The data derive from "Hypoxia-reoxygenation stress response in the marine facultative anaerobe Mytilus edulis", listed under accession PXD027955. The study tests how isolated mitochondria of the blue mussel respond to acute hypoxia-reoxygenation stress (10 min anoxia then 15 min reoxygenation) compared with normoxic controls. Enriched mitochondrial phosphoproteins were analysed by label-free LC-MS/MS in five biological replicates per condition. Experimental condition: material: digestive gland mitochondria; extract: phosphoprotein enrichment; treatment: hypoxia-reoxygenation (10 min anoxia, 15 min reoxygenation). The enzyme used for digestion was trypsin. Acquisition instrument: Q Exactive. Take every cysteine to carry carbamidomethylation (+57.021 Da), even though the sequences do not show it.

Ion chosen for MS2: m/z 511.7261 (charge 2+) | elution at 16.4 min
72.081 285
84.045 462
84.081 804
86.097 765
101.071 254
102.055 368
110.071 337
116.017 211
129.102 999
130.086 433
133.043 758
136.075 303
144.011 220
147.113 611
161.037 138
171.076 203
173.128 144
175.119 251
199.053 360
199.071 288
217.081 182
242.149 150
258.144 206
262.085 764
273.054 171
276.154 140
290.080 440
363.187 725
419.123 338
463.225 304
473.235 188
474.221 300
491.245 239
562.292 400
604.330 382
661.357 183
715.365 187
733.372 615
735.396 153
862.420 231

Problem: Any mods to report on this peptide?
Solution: None.

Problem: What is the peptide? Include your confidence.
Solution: CEELQSEK
Estimated confidence: 0.99

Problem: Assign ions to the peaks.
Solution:
imm(E-H2O)	84.045
imm(K-NH3)	84.081
imm(L/I)	86.097
imm(Q)	101.071
imm(E)	102.055
y1-H2O	129.102
y1-NH3	130.086
a1	133.043
y1	147.113
internal-SE-H2O	199.071
internal-SE	217.081
internal-LQ	242.149
y2-H2O	258.144
a2	262.085
y2	276.154
b2	290.080
y3	363.187
b3	419.123
y4-H2O	473.235
y4-NH3	474.221
y4	491.245
y5	604.330
y6-H2O	715.365
y6	733.372
y7	862.420